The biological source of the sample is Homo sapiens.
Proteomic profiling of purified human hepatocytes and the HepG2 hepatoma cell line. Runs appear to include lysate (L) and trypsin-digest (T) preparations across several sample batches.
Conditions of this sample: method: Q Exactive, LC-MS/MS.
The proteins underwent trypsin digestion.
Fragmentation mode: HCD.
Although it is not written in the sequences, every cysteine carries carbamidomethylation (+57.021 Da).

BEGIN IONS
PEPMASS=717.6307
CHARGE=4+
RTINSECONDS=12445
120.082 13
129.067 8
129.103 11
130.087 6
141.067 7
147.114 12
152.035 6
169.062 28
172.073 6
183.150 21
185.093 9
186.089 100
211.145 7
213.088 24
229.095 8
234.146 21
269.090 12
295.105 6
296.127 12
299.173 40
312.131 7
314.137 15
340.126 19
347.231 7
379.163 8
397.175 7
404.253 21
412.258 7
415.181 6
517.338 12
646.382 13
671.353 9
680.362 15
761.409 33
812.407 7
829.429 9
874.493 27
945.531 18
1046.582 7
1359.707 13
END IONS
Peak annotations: 147.114 is y(1) +K; 234.146 is y(2) +S; 347.231 is y(3) +L; 404.253 is y(4) +G; 517.338 is y(5) +L; 646.382 is y(6) +E; 761.409 is y(7) +D; 874.493 is y(8) +L; 945.531 is y(9) +A; 1046.582 is y(10) +T; 1359.707 is y(13) +PDT; 680.362 is y(13)++; 186.089 is b(2) +GQ; 299.173 is b(3) +I; 412.258 is b(4) +L; 829.429 is b(8); 129.103 is y(1)-H2O; 130.087 is y(1)-NH3; 671.353 is y(13)-H2O++; 169.062 is b(2)-NH3; 812.407 is b(8)-NH3; 129.067 is int(GA); 172.073 is int(GN); 183.150 is int(PI-CO); 185.093 is int(PD-CO); 211.145 is int(PI); 213.088 is int(PD); 229.095 is int(GNG); 296.127 is int(PDT-H2O); 314.137 is int(PDT)
Top hit: GQILTMANPIIGNGGAPDTTALDELGLSK
Est. probability: 0.99
PTMs: none
Theoretical neutral mass: 2866.4746 Da
Precursor error: +6.6 ppm
From protein: Carbamoyl-phosphate synthase [ammonia], mitochondrial (CPS1, P31327)
Position in protein: 91-119
Order not fixed by the main ion series: G1-Q2, T5-N8, P9-A16, P17-T19